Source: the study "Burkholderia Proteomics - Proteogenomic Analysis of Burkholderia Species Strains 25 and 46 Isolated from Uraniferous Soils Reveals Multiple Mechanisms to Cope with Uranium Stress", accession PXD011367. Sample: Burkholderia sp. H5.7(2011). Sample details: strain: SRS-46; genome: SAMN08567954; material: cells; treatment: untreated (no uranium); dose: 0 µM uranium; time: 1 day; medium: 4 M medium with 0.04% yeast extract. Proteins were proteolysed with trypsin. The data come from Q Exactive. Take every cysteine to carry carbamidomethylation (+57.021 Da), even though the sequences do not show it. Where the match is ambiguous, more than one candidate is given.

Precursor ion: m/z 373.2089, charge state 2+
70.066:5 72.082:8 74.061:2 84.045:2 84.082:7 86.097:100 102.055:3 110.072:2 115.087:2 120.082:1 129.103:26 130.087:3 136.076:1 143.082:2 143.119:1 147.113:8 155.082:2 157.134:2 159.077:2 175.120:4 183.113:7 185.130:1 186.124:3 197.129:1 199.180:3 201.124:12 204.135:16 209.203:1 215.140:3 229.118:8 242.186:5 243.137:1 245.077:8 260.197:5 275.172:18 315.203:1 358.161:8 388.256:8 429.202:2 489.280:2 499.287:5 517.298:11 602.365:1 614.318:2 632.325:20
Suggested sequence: LDEAGLK (prob. 0.99)
Matched intensity: 72%
Cleavages seen: 6 of 6
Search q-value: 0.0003
Labelled peaks:
70.066 5 unknown
72.082 8 unknown
74.061 2 unknown
84.045 2 Imm-E-H2O
84.082 7 Imm-K-NH3
86.097 100 Imm-L/I
102.055 3 Imm-E
110.072 2 unknown
115.087 2 unknown
120.082 1 unknown
129.103 26 y1-H2O
130.087 3 y1-NH3
136.076 1 unknown
143.082 2 unknown
143.119 1 unknown
147.113 8 y1
155.082 2 unknown
157.134 2 unknown
159.077 2 unknown
175.120 4 unknown
183.113 7 unknown
185.130 1 unknown
186.124 3 unknown
197.129 1 unknown
199.180 3 unknown
201.124 12 a2
204.135 16 unknown
209.203 1 unknown
215.140 3 unknown
229.118 8 b2
242.186 5 y2-H2O
243.137 1 unknown
245.077 8 int. DE
260.197 5 y2
275.172 18 unknown
315.203 1 unknown
358.161 8 b3
388.256 8 y4
429.202 2 b4
489.280 2 unknown
499.287 5 y5-H2O
517.298 11 y5
602.365 1 unknown
614.318 2 y6-H2O
632.325 20 y6